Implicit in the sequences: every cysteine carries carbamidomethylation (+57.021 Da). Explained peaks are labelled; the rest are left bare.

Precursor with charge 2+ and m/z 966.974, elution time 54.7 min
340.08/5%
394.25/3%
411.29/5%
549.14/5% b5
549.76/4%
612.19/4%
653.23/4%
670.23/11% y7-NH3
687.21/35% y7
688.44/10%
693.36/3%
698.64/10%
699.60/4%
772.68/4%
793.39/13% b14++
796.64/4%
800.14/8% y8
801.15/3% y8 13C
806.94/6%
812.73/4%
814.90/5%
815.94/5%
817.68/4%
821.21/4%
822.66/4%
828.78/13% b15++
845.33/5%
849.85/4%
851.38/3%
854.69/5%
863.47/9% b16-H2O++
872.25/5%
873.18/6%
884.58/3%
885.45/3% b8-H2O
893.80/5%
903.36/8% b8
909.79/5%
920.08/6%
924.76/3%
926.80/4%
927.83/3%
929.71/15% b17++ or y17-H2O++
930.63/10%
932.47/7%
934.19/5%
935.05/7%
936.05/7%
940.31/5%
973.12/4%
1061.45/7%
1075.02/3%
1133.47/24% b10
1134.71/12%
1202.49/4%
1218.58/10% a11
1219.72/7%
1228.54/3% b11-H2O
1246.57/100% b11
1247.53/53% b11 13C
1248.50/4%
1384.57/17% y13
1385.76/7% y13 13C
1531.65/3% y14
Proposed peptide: GKSEFPTRTEIPNQASNG, 99%
Neutral mass: 1931.933 Da
Termini: one end was not made by the enzyme
Order taken from the database: G1-E4, P6-R8, T9-E10, P12-Q14, S16-G18

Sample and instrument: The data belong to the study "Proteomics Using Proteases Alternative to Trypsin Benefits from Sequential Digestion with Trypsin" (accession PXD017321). Taxonomy: Schizosaccharomyces pombe OY26. The study compares proteases alternative to trypsin (elastase, AspN, GluC, chymotrypsin, proteinase K), alone or in sequential digestion with trypsin, for protein identification and sequence coverage in fission yeast whole cell lysates. The runs deposited here are replicate digests of one lysate with AspN or GluC. Conditions of this sample: strain: oy26; material: whole cell lysate; extract: in-gel digest with AspN. The protease here was Asp-N. MS2 spectra: CID, acquired on LTQ Orbitrap Elite. Fragment m/z values are accurate only to about 0.5.